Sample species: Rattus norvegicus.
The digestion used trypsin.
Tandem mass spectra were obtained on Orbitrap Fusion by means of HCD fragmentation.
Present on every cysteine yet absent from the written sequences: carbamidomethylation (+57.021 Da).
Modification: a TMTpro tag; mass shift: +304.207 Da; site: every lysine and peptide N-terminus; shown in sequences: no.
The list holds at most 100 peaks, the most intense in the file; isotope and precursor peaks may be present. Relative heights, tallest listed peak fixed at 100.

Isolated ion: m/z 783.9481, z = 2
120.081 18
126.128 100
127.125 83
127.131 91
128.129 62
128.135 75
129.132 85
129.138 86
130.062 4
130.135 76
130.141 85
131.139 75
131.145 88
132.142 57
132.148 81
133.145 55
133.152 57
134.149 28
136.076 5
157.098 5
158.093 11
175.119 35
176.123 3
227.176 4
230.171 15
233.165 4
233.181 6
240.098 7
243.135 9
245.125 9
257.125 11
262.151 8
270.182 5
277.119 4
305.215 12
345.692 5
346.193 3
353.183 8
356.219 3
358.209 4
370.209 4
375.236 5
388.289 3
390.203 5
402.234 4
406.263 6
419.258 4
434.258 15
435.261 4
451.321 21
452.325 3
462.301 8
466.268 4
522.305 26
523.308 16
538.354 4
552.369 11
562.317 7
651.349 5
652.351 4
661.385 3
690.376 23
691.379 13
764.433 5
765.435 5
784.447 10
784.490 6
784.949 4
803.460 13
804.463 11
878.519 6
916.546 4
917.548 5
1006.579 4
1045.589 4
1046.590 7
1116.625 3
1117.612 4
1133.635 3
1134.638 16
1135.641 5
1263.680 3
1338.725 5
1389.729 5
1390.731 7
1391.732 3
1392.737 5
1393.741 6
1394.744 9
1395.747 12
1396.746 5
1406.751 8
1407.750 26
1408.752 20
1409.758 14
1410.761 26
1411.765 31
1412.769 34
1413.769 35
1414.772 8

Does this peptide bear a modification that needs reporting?
No reportable modification.

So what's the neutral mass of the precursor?
The calculation (m/z − 1.00728) × 2 returns 1565.882 Da.

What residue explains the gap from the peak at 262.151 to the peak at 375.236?
The residue matching the gap of 113.085 is leucine or isoleucine (L/I), residue mass 113.084.

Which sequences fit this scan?
EQQLLEFLSR
Assignment confidence: very high

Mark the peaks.
m/z 120.081: imm F
m/z 126.128: tag reporter
m/z 127.125: tag reporter
m/z 127.131: tag reporter
m/z 128.129: tag reporter
m/z 128.135: tag reporter
m/z 129.132: tag reporter
m/z 129.138: tag reporter
m/z 130.135: tag reporter
m/z 130.141: tag reporter
m/z 131.139: tag reporter
m/z 131.145: tag reporter
m/z 132.142: tag reporter
m/z 132.148: tag reporter
m/z 133.145: tag reporter
m/z 133.152: tag reporter
m/z 134.149: tag reporter
m/z 158.093: y1-NH3
m/z 175.119: y1
m/z 176.123: y1 isotope
m/z 245.125: y2-NH3
m/z 262.151: y2
m/z 305.215: tag ion
m/z 356.219: LLE internal
m/z 358.209: y3-NH3
m/z 370.209: QQL internal
m/z 375.236: y3
m/z 390.203: LEF internal
m/z 406.263: a1
m/z 434.258: b1
m/z 435.261: b1 isotope
m/z 522.305: y4
m/z 523.308: y4 isotope
m/z 562.317: b2
m/z 651.349: y5
m/z 690.376: b3
m/z 691.379: b3 isotope
m/z 764.433: y6
m/z 803.460: b4
m/z 804.463: b4 isotope
m/z 916.546: b5
m/z 917.548: b5 isotope
m/z 1045.589: b6
m/z 1133.635: y9

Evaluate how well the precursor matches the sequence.
The error is +5.0 ppm relative to the theoretical m/z of 783.9442.

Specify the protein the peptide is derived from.
Tetratricopeptide repeat protein 5 (Ttc5, Q5BK48), residues 264 to 273.